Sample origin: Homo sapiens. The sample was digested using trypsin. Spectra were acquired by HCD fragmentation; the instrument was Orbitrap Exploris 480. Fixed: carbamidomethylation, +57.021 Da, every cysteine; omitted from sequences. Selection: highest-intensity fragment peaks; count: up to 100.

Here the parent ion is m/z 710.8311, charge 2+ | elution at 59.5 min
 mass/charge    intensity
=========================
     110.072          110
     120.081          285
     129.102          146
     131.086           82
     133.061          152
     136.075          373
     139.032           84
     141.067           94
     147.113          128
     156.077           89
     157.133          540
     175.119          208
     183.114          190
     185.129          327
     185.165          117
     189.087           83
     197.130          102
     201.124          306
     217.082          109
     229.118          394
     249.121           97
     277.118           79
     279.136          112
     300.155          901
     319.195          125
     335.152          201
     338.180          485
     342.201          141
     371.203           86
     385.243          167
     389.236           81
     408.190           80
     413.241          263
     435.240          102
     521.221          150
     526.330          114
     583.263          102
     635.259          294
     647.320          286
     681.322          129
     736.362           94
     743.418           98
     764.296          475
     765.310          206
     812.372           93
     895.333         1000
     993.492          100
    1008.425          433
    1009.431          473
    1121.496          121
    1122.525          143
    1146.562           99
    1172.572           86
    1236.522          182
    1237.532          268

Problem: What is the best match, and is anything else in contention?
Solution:
1. ALDLLMENGECR - 0.99

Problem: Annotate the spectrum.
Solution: y1 = 175.119, y2 = 335.152, y4 = 521.221, y5 = 635.259, y6 = 764.296, y7 = 895.333, y8 = 1008.425, y9 = 1121.496, y10 = 1236.522, b2 = 185.129, b3 = 300.155, b4 = 413.241, b5 = 526.330, a2 = 157.133, a4 = 385.243, int. LD-CO = 201.124, int. LD = 229.118, int. LDL = 342.201, y8 13C = 1009.431, y10 13C = 1237.532

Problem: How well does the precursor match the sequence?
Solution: Theoretical m/z 710.8316; mass error -0.7 ppm.

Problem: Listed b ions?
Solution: b2, b3, b4 and b5.

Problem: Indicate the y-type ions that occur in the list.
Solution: y1, y2, y4, y5, y6, y7, y8, y9 and y10.